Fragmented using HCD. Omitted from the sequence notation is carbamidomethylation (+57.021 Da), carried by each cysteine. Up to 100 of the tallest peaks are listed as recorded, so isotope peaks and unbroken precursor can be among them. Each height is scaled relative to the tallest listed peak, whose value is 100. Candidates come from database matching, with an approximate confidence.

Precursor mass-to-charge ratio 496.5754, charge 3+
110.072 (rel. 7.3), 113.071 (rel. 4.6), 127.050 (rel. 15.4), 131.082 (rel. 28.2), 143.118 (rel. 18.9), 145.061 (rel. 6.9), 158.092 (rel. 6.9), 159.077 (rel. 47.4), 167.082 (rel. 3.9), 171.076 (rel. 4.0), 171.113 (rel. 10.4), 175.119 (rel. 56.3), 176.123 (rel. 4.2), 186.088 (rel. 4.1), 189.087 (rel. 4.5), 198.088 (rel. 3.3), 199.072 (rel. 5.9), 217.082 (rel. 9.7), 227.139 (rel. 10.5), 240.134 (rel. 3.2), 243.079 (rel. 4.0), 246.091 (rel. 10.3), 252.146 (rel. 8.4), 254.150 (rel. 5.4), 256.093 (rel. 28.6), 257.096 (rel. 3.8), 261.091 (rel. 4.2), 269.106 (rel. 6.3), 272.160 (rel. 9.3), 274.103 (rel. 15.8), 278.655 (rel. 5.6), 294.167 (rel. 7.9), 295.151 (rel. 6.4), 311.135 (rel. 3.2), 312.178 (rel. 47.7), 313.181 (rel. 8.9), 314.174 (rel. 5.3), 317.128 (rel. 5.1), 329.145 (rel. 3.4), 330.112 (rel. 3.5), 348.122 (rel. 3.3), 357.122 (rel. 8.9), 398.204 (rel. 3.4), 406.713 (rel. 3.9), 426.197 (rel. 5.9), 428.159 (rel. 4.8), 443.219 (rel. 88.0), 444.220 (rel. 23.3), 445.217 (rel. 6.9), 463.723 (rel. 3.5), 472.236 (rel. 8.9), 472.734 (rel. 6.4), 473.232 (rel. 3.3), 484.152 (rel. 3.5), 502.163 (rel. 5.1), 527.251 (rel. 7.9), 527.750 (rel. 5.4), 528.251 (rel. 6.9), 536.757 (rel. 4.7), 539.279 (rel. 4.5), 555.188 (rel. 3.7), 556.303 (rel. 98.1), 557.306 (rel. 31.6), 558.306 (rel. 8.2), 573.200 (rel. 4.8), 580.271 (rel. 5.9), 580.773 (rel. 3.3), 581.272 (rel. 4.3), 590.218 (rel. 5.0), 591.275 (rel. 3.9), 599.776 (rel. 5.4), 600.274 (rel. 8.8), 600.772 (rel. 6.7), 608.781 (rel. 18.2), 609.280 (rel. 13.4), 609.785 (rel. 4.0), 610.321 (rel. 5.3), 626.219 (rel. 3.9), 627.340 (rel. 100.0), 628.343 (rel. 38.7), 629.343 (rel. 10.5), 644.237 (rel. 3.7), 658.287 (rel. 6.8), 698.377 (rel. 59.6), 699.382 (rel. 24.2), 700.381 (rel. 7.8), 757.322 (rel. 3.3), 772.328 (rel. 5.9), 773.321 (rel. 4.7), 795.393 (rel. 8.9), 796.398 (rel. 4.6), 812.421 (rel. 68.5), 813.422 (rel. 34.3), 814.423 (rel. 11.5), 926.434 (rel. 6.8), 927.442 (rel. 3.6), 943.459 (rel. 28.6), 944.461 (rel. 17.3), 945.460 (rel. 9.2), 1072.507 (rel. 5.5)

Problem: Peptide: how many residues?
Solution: 14 residues.

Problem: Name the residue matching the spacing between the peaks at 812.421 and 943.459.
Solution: Measured gap 131.038 versus residue mass 131.040: a match to methionine (M).

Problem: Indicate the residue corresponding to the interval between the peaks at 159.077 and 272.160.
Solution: Observed difference: 113.083. Matching residue: leucine or isoleucine (L/I). Residue mass: 113.084.

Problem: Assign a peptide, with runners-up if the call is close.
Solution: TGLGSEMNAALMHR
How sure: 0.99

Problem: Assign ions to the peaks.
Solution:
110.072	immonium H
127.050	GS-H2O internal
131.082	a2
143.118	GL-CO internal
145.061	GS internal
158.092	y1-NH3
159.077	b2
171.113	GL internal
175.119	y1
176.123	y1 isotope
186.088	NA internal
189.087	SE-CO internal
199.072	SE-H2O internal
217.082	SE internal
243.079	EM-H2O internal
246.091	MN internal
254.150	b3-H2O
256.093	GSE-H2O internal
257.096	GSE-H2O internal isotope
261.091	EM internal
269.106	MH internal
272.160	b3
274.103	GSE internal
278.655	y4^2+
294.167	y2-H2O
295.151	y2-NH3
312.178	y2
313.181	y2 isotope
314.174	y5^2+
317.128	MNA internal
330.112	SEM-H2O internal
348.122	SEM internal
398.204	b5-H2O
406.713	y7^2+
443.219	y3
444.220	y3 isotope
463.723	y8-NH3^2+
472.236	y8^2+
472.734	y8^2+ isotope
473.232	y8^2+ 2nd isotope
527.251	b6-H2O
536.757	y9^2+
539.279	y4-NH3
556.303	y4
557.306	y4 isotope
558.306	y4 2nd isotope
580.271	y10^2+
580.773	y10^2+ isotope
581.272	y10^2+ 2nd isotope
599.776	y11-H2O^2+
600.274	y11-NH3^2+
600.772	y11-NH3^2+ isotope
608.781	y11^2+
609.280	y11^2+ isotope
609.785	y11^2+ 2nd isotope
627.340	y5
628.343	y5 isotope
629.343	y5 2nd isotope
658.287	b7-H2O
698.377	y6
699.382	y6 isotope
700.381	y6 2nd isotope
772.328	b8-H2O
773.321	b8-NH3
795.393	y7-NH3
796.398	y7-NH3 isotope
812.421	y7
813.422	y7 isotope
814.423	y7 2nd isotope
926.434	y8-NH3
927.442	y8-NH3 isotope
943.459	y8
944.461	y8 isotope
945.460	y8 2nd isotope
1072.507	y9

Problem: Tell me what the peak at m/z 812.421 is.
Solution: The peak at m/z 812.421 is assigned to y7, which represents the last 7 residues (NAALMHR), charge 1+.

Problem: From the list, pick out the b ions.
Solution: b2 and b3.

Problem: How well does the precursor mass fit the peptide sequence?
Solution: Error +1.5 ppm vs. calculated m/z 496.5746.